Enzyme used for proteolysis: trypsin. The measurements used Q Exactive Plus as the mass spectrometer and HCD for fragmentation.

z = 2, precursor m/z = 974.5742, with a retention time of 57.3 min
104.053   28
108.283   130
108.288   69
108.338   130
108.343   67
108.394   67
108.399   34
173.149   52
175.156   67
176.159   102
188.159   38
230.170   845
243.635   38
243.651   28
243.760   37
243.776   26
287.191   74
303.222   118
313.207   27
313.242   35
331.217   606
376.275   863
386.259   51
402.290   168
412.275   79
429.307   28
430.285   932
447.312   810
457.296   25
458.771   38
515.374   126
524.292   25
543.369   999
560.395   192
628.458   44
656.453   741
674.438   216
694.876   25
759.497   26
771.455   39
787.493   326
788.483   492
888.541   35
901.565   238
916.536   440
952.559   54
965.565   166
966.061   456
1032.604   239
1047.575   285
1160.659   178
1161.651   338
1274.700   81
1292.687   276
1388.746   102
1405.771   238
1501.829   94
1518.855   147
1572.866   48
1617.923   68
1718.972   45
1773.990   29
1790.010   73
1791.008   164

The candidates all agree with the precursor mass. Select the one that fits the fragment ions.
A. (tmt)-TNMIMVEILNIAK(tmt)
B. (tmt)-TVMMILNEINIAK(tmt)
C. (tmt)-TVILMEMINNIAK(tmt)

Answer: C, (tmt)-TVILMEMINNIAK(tmt). b and y ions matched to peaks: 10 for A, 12 for B and 24 for C.

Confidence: 99%
Assigned peaks: 376.28 y1, 447.31 y2, 560.40 y3, 674.44 y4, 788.48 y5, 901.57 y6, 1032.60 y7, 1161.65 y8, 1292.69 y9, 1405.77 y10, 1518.86 y11, 1617.92 y12, 331.22 b1, 430.29 b2, 543.37 b3, 656.45 b4, 787.49 b5, 916.54 b6, 1047.58 b7, 1160.66 b8, 1274.70 b9, 1388.75 b10, 1501.83 b11, 1572.87 b12, 771.46 y5-NH3, 694.88 y10-NH3++, 412.28 b2-H2O, 303.22 a1, 402.29 a2, 515.37 a3, 628.46 a4, 759.50 a5, 888.54 a6, 965.57 p-H2O++, 966.06 p-NH3++, 104.05 M immonium, 230.17 tag ion